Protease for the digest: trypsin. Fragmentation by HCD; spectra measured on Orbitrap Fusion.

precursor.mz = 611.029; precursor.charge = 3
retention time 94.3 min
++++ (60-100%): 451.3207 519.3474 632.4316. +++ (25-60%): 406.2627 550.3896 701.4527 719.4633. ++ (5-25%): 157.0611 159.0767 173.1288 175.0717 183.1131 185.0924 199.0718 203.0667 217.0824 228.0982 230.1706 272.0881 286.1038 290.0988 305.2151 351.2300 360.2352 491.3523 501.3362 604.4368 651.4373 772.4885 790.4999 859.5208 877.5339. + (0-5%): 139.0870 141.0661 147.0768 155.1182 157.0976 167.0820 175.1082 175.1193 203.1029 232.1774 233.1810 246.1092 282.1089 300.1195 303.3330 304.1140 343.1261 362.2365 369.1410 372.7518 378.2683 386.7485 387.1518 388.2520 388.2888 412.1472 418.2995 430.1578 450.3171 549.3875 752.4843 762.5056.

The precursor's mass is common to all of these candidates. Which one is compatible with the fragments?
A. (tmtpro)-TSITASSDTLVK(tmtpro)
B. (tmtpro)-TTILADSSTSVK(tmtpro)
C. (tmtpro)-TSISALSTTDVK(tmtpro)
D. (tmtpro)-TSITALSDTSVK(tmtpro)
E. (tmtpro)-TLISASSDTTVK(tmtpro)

E

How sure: secure
Annotation: y1 (451.3207), y2 (550.3896), y3 (651.4373), y4 (752.4843), b1 (406.2627), b2 (519.3474), b3 (632.4316), b4 (719.4633), b5 (790.4999), b6 (877.5339), b2-H2O (501.3362), b4-H2O (701.4527), b5-H2O (772.4885), b6-H2O (859.5208), a1 (378.2683), a2 (491.3523), a3 (604.4368), a5 (762.5056), SA-H2O internal (141.0661), SS-CO internal (147.0768), SS-H2O internal (157.0611), SA internal (159.0767), SS internal (175.0717), TT-CO internal (175.1082), TT-H2O internal (185.0924), DT-H2O internal (199.0718), SD internal (203.0667), TT internal (203.1029), DT internal (217.0824), SAS-H2O internal (228.0982), SAS internal (246.1092), SSD-H2O internal (272.0881), SDT-H2O internal (286.1038), SSD internal (290.0988), SDT internal (304.1140), intact tag (305.2151)